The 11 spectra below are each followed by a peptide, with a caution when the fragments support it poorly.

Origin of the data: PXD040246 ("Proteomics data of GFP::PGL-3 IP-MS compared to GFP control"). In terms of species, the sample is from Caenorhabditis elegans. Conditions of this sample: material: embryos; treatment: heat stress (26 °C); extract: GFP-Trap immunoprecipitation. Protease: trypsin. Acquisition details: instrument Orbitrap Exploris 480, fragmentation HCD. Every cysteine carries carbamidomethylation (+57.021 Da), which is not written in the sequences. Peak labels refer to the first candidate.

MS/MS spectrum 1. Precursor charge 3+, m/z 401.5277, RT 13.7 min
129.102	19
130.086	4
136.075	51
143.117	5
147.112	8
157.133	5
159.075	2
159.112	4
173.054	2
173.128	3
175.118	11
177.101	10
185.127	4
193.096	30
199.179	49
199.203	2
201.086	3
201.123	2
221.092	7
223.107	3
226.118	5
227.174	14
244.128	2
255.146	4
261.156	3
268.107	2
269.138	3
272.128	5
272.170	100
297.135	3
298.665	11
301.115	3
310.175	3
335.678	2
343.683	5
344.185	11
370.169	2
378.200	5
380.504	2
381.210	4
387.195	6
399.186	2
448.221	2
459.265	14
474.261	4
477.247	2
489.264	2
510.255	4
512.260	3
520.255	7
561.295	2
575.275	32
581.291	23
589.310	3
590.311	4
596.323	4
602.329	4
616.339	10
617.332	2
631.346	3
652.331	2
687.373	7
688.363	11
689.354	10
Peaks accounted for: [(129.10, "y1-H2O"), (130.09, "y1-NH3"), (136.08, "imm Y"), (147.11, "y1"), (223.11, "a2"), (244.13, "y2-NH3"), (261.16, "y2"), (448.22, "y7^2+"), (489.26, "y4"), (520.26, "y9^2+"), (652.33, "y5")]
Rank 1: YSGDKYDINK
Match confidence: 85%
Modifications: none
Calculated monoisotopic mass: 1201.5615 Da

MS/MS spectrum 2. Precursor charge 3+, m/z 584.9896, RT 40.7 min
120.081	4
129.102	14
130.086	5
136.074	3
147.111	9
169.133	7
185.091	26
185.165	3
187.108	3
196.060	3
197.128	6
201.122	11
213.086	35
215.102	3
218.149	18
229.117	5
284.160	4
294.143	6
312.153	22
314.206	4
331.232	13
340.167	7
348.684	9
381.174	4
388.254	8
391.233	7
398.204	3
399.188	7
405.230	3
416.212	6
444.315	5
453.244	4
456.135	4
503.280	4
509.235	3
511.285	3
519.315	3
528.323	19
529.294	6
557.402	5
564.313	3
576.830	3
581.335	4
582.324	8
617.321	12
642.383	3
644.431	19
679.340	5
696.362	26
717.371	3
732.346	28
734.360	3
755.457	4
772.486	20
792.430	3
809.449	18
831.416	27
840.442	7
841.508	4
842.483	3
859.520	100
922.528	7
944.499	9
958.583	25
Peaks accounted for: none
Rank 1: not identified

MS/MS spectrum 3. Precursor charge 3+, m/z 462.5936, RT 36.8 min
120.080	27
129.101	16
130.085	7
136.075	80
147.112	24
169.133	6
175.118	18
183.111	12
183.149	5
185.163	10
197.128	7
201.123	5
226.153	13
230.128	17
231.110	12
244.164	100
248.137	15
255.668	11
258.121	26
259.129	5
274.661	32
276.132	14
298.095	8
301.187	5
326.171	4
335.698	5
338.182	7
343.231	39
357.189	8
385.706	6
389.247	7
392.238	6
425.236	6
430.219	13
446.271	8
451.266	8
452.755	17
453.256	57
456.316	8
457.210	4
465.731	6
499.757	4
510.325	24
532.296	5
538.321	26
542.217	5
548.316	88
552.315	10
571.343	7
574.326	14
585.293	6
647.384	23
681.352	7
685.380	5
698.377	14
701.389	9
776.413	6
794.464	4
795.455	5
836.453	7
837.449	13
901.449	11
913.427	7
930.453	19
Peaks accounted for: none
Rank 1: no confident match

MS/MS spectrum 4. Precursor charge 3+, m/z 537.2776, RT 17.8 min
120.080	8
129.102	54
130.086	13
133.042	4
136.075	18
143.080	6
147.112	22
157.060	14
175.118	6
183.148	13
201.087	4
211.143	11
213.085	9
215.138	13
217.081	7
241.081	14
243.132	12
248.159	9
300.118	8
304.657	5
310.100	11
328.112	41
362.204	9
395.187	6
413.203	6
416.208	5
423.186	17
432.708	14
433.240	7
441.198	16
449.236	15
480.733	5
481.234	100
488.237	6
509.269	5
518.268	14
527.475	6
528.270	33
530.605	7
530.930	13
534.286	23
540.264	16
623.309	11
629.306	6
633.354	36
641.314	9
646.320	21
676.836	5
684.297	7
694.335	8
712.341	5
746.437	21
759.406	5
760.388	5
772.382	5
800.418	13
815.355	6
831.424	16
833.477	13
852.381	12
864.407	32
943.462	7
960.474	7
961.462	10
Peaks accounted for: none
Rank 1: none found

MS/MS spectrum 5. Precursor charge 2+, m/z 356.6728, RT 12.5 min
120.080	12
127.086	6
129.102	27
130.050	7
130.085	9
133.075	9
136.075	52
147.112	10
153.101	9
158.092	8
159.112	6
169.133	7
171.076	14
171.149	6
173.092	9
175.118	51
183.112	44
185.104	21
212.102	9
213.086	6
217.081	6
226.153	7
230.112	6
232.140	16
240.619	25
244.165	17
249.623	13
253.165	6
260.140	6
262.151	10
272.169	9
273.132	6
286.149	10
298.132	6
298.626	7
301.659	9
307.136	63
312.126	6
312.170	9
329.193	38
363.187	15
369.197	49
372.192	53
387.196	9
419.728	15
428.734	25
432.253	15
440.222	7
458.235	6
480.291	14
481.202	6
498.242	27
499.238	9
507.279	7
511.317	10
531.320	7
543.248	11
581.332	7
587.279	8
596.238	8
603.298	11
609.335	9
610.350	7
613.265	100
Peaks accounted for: none
Rank 1: not identified

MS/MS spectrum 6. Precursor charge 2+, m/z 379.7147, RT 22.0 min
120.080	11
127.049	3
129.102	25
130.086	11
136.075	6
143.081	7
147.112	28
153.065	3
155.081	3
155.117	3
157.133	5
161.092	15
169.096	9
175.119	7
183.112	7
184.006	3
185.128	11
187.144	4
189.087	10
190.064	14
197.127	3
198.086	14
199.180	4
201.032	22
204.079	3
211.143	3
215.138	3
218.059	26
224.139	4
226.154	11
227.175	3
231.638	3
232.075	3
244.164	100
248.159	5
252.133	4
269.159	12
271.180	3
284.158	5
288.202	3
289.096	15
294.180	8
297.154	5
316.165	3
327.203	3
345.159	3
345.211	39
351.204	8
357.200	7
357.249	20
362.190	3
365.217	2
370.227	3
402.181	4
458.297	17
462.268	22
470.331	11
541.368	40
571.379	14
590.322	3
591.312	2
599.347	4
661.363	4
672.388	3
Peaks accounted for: [(129.10, "y1-H2O"), (130.09, "y1-NH3"), (147.11, "y1"), (157.13, "internal-AI-CO"), (185.13, "internal-AI"), (190.06, "a2"), (199.18, "internal-IL-CO"), (204.08, "internal-CA-CO"), (211.14, "internal-LP"), (218.06, "b2"), (226.15, "y2-H2O"), (227.18, "internal-IL"), (232.08, "internal-CA"), (244.16, "y2"), (289.10, "b3"), (345.16, "internal-CAI"), (351.20, "y6^2+"), (357.25, "y3"), (402.18, "b4"), (470.33, "y4"), (541.37, "y5")]
Rank 1: GCAILPK
Match confidence: 95%
Modifications: only the fixed ones
Calculated monoisotopic mass: 757.4156 Da

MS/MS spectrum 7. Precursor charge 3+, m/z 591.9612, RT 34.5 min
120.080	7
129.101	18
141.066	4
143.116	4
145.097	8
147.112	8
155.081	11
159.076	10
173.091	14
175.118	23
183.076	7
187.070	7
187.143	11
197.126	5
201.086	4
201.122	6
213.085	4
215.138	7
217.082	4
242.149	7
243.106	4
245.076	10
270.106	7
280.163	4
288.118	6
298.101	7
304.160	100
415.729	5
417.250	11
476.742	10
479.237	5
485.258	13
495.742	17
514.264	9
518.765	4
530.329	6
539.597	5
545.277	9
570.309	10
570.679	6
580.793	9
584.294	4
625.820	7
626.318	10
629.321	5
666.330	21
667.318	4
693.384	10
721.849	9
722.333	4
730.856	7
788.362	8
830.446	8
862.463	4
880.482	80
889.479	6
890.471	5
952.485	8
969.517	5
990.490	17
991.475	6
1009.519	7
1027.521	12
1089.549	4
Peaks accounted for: none
Rank 1: none found

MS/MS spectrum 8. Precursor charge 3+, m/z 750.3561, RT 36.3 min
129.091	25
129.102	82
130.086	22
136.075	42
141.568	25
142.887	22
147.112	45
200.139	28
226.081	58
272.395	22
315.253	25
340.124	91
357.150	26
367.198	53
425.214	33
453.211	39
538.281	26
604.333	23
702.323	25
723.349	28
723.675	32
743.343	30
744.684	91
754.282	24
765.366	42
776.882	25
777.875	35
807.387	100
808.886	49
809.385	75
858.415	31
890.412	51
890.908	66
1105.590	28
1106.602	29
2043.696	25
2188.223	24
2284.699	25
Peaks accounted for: [(129.10, "y1-H2O"), (130.09, "y1-NH3"), (136.08, "imm Y"), (147.11, "y1"), (226.08, "b2-NH3"), (340.12, "b3-NH3"), (357.15, "b3"), (367.20, "y3"), (453.21, "b4-NH3"), (702.32, "b6-H2O"), (744.68, "precursor-NH3^3+"), (765.37, "y13^2+"), (776.88, "y14-CH4SO^2+"), (807.39, "y7"), (808.89, "y14^2+"), (809.39, "y14^2+ isotope"), (858.42, "y15-CH4SO^2+"), (890.41, "y15^2+"), (890.91, "y15^2+ isotope"), (1105.59, "y10"), (1106.60, "y10 isotope")]
Rank 1: QNNLYSM(ox)YNGIKPEVDGYK
Match confidence: 90%
Modifications: oxidation on M7
Calculated monoisotopic mass: 2248.0470 Da

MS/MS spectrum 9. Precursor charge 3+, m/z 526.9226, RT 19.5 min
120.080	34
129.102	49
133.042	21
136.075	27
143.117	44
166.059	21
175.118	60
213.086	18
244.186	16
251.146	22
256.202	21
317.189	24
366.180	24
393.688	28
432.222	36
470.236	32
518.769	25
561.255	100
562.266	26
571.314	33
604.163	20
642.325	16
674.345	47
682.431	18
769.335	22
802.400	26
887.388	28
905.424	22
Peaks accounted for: [(133.04, "imm C(cam)"), (175.12, "y1"), (317.19, "y3"), (366.18, "b6^2+"), (432.22, "y4"), (561.26, "y5"), (571.31, "b5"), (674.35, "y6"), (887.39, "b8-H2O"), (905.42, "b8")]
Rank 1: LRTEACSSIEDAAR
Match confidence: 99%
Modifications: only the fixed ones
Calculated monoisotopic mass: 1577.7468 Da

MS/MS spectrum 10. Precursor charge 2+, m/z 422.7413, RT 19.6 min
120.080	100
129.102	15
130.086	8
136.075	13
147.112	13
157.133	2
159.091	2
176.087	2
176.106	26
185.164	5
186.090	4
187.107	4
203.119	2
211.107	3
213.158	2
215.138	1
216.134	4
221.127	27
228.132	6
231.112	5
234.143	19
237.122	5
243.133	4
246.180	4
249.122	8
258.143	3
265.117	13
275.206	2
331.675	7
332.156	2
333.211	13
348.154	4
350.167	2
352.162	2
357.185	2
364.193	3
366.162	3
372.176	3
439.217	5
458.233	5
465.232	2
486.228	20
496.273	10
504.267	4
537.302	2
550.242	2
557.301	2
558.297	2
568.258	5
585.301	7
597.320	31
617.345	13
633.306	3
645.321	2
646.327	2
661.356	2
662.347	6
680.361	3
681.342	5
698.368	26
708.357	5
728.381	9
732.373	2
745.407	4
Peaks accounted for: [(129.10, "y1-H2O"), (130.09, "y1-NH3"), (147.11, "y1"), (211.11, "b2-NH3"), (228.13, "b2"), (246.18, "y2"), (504.27, "y4"), (617.35, "y5"), (680.36, "b6-H2O"), (681.34, "b6-NH3"), (698.37, "b6"), (728.38, "y6-NH3"), (745.41, "y6")]
Rank 1: VQLEEVK
Match confidence: 85%
Modifications: none
Calculated monoisotopic mass: 843.4702 Da

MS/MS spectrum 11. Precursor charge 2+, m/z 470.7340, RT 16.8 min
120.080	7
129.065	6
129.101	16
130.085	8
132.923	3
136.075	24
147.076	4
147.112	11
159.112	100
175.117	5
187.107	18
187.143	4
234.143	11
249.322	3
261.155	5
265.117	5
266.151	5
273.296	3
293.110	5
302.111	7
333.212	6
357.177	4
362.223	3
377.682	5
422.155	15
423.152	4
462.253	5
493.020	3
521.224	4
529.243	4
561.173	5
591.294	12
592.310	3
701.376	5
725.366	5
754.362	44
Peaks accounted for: [(129.10, "y1-H2O"), (130.09, "y1-NH3"), (136.08, "imm Y"), (147.11, "y1"), (159.11, "a2"), (187.11, "b2"), (234.14, "y2"), (265.12, "internal-YE-CO"), (293.11, "internal-YE"), (333.21, "y3"), (377.68, "y6^2+"), (422.16, "internal-YEE"), (462.25, "y4"), (521.22, "internal-VYEE"), (591.29, "y5"), (754.36, "y6")]
Rank 1: SVYEEVSK
Match confidence: 98%
Modifications: none
Calculated monoisotopic mass: 939.4549 Da